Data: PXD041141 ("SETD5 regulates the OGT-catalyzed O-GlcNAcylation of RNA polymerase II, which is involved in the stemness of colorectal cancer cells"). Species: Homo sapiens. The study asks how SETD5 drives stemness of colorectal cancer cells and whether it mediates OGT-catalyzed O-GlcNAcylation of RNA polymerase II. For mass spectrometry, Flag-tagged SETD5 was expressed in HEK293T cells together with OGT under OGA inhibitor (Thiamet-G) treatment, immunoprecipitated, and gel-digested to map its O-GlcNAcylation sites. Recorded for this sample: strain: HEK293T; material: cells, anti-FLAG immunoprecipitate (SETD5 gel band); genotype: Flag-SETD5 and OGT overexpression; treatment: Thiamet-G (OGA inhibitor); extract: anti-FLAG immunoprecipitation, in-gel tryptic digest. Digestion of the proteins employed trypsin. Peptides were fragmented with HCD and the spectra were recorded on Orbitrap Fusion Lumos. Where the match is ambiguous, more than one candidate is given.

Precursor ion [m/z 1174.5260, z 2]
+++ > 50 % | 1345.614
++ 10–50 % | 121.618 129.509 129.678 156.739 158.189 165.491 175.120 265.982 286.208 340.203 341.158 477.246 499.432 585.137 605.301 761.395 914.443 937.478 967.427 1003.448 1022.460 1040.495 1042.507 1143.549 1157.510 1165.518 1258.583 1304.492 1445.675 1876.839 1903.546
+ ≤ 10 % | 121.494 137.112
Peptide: SAGAGQGSSNSVSDTGAH[Oxidation]GVQGSSAR
Assignment confidence: 0.40
Precursor neutral mass: 2347.037 Da
Peak labels: y1 at 175.12 | y5 at 477.25 | y6 at 605.30 | y8 at 761.40 | y9 at 914.44 | y11 at 1042.51 | y12 at 1143.55 | y13 at 1258.58 | y14 at 1345.61 | y20 at 1876.84 | b12 at 1003.45 | y22-H2O²⁺ at 1022.46 | precursor-H2O²⁺ at 1165.52